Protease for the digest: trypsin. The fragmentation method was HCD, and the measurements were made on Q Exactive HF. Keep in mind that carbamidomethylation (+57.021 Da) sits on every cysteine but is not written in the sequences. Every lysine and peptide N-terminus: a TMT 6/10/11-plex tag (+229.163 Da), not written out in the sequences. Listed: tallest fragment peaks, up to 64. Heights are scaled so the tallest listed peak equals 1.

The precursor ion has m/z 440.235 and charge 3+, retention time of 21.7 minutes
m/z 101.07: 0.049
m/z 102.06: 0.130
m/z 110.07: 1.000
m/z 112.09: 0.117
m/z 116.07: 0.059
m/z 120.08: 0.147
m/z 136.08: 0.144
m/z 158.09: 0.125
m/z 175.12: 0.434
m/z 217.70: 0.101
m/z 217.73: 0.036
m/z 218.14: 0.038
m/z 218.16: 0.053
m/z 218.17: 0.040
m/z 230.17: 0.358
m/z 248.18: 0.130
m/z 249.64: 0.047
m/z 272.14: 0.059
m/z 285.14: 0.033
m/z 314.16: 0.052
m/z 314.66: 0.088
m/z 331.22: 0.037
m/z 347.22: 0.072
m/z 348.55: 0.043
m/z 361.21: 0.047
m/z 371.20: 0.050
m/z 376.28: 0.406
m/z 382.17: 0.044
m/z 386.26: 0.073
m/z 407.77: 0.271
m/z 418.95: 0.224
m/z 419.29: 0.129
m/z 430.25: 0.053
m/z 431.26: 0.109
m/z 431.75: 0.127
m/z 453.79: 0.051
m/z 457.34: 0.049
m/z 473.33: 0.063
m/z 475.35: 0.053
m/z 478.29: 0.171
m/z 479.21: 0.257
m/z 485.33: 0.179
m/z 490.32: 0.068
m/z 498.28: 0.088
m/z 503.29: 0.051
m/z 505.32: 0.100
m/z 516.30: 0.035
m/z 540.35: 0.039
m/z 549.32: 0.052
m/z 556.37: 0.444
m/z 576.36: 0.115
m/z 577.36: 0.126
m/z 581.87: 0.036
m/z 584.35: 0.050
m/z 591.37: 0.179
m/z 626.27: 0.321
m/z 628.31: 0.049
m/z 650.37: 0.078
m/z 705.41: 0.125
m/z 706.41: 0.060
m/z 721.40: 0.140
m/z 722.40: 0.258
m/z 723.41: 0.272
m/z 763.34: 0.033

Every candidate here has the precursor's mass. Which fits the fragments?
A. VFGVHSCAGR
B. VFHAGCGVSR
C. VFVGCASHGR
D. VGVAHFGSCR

The answer is D. Matching b and y ions: 1 for A, 1 for B, 1 for C and 9 for D.

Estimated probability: 99%
Fragment annotation: [(175.12, "y1"), (479.21, "y4"), (626.27, "y5"), (763.34, "y6"), (382.17, "y6(2+)"), (386.26, "b2"), (485.33, "b3"), (556.37, "b4"), (347.22, "b5(2+)"), (158.09, "y1-NH3"), (457.34, "a3"), (110.07, "Imm-H"), (112.09, "Imm-R-NH3"), (120.08, "Imm-F"), (230.17, "tag ion")]